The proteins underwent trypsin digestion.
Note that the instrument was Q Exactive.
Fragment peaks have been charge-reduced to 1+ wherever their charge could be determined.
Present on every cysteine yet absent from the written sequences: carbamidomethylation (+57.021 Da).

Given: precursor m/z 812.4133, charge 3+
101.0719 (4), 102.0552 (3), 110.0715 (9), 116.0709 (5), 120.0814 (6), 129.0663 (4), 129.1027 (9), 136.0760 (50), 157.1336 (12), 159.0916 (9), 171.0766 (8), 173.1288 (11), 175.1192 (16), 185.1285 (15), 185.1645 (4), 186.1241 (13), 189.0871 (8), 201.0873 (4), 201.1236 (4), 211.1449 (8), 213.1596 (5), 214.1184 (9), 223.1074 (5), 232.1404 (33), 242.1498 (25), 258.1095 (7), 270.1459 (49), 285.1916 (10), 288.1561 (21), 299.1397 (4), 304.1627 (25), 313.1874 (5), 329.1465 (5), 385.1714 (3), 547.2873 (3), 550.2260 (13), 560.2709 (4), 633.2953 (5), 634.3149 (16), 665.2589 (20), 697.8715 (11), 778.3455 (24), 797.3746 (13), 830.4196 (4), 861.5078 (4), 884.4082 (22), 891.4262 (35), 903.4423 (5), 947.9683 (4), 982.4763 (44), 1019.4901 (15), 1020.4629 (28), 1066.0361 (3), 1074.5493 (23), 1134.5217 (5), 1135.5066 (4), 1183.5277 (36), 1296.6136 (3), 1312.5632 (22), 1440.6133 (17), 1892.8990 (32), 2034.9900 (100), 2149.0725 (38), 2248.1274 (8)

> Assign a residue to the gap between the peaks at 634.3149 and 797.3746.
The spacing of 163.0597 matches tyrosine (Y), whose residue mass is 163.0633.

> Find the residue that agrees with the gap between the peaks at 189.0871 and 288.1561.
The gap equals 99.0690 and corresponds to valine (V), which has a residue mass of 99.0684.

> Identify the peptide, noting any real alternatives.
STVLAASFRPTAVSYSYSSLDGR
Match confidence: secure, 99%
Next best: n/a

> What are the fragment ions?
[(120.0814, "imm F"), (136.0760, "imm Y"), (157.1336, "internal-LA-CO"), (171.0766, "b2-H2O+"), (173.1288, "internal-TV-CO"), (175.1192, "y1+"), (185.1285, "internal-LA"), (185.1645, "internal-VL-CO"), (189.0871, "b2+"), (201.1236, "internal-TV"), (213.1596, "internal-VL"), (232.1404, "y2+"), (270.1459, "b3-H2O+"), (288.1561, "b3+"), (547.2873, "y5+"), (634.3149, "y6+"), (797.3746, "y7+"), (884.4082, "y8+"), (903.4423, "y16++"), (982.4763, "y18++"), (1066.0361, "y20-NH3++"), (1074.5493, "y20++"), (1134.5217, "y10+"), (1892.8990, "y17+"), (2034.9900, "y19+")]

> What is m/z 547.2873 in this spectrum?
The ion y5+ accounts for m/z 547.2873: the last 5 residues (SLDGR), charge 1+.

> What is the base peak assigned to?
m/z 2034.9900 is labelled y19+, which refers to the last 19 residues (AASFRPTAVSYSYSSLDGR), charge 1+.

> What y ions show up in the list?
y1, y2, y5, y6, y7, y8, y10, y16, y17, y18, y19 and y20.